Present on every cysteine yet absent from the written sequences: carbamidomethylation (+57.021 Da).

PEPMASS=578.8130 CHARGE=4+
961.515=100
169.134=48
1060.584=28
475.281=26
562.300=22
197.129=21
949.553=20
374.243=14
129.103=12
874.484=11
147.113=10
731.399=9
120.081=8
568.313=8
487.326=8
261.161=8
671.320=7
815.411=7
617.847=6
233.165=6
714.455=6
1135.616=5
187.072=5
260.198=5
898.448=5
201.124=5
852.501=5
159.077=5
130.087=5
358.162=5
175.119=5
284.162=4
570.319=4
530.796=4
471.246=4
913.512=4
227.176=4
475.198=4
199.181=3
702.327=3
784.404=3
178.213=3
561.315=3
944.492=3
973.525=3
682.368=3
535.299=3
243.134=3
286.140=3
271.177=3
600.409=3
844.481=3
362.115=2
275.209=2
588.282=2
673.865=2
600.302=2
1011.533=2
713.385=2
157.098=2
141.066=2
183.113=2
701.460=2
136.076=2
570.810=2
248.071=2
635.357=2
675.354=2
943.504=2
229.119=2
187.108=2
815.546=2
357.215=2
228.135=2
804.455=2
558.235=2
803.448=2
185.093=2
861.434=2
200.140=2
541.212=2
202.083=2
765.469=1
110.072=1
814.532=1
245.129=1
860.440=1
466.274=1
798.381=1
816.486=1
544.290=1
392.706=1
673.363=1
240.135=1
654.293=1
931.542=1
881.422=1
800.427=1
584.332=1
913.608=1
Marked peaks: none made
Best candidate: no confident match
Measured neutral mass: 2311.223 Da

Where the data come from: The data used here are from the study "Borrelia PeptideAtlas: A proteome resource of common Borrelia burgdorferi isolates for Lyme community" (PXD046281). The sample under study is from Borreliella burgdorferi. Conditions of this sample: run type: fraction series; strain: B31-5A4; extract: total proteome, high pH reversed-phase fractionation; fraction: fraction 12.